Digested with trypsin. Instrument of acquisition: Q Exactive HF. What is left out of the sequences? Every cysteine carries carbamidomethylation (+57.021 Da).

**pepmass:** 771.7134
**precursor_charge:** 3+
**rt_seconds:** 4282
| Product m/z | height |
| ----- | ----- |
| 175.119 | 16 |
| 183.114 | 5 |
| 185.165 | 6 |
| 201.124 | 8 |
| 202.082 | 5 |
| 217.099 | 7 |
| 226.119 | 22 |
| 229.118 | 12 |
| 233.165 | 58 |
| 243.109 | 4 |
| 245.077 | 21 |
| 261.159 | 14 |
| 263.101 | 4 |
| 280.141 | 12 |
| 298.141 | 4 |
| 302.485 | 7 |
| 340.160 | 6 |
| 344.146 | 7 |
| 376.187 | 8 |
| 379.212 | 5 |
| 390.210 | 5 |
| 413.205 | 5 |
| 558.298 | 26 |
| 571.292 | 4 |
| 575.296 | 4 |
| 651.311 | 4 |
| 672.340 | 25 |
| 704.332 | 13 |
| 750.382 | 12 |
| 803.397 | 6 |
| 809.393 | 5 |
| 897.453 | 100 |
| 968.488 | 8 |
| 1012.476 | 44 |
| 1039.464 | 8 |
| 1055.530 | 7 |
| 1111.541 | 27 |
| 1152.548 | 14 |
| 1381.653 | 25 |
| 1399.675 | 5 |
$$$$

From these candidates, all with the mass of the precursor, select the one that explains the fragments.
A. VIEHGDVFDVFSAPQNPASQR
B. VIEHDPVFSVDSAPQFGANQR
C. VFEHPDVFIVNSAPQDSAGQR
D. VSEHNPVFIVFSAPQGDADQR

It is A, VIEHGDVFDVFSAPQNPASQR.

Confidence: firm
Assigned peaks:
175.119 y1+
185.165 a2+
226.119 int(PQ)
243.109 int(QN)
263.101 int(FD)
340.160 int(PQN)
390.210 y3+
558.298 y5+
651.311 b6+
672.340 y6+
750.382 b7+
897.453 b8+
968.488 y9+
1012.476 b9+
1055.530 y10+
1111.541 b10+
1399.675 y13-NH3+